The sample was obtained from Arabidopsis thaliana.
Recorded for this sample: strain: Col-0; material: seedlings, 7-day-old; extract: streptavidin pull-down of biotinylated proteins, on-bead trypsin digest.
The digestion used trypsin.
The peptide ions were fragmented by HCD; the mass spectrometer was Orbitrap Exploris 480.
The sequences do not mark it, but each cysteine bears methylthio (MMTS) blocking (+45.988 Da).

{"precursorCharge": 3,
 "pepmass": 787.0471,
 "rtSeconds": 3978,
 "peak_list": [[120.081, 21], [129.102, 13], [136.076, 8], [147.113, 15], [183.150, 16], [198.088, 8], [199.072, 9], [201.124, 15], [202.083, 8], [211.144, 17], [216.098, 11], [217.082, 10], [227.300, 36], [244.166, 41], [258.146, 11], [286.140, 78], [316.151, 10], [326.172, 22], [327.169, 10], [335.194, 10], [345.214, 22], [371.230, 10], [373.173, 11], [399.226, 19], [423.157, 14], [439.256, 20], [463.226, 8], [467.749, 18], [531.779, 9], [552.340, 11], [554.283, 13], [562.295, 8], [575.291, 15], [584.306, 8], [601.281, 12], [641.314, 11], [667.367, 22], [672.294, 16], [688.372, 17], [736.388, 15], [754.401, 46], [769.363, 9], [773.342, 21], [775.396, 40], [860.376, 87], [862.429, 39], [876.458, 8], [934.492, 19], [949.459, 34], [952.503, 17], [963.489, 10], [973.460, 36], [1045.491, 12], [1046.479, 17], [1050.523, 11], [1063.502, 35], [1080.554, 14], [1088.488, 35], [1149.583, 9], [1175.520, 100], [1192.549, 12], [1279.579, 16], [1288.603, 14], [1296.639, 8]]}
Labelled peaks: y1-H2O (129.102), y1 (147.113), a2 (183.150), QS-H2O internal (198.088), SE-H2O internal (199.072), NS internal (202.083), b2 (211.144), QS internal (216.098), SE internal (217.082), y2 (244.166), SPT internal (286.140), IDS internal (316.151), PLD internal (326.172), PTQ internal (327.169), y3 (345.214), b4 (439.256), b5 (552.340), PLDID internal (554.283), y5-NH3 (584.306), PLDIDS internal (641.314), b6 (667.367), b7-H2O (736.388), b7 (754.401), y7 (775.396), y8 (862.429), b9-H2O (934.492), y9 (949.459), b9 (952.503), y10-H2O (1045.491), y10-NH3 (1046.479), y10 (1063.502), b10 (1080.554), b11-H2O (1149.583), y11-NH3 (1175.520), y11 (1192.549), y12 (1279.579), b12 (1296.639)
Likeliest peptide: LPLDIDSPTQSENSSSSQQTPK
Confidence: 0.98
Chemical formula: C97H159N27O41 | Theoretical neutral mass: 2358.1187 Da | Precursor error: +0.3 ppm | Backbone bonds with an ion: 15 of 21 | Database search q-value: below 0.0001 | Observed mass: 2358.119 Da | Residues the ladder does not order: L1-P2, L3-D4, P8-T9, S16-Q19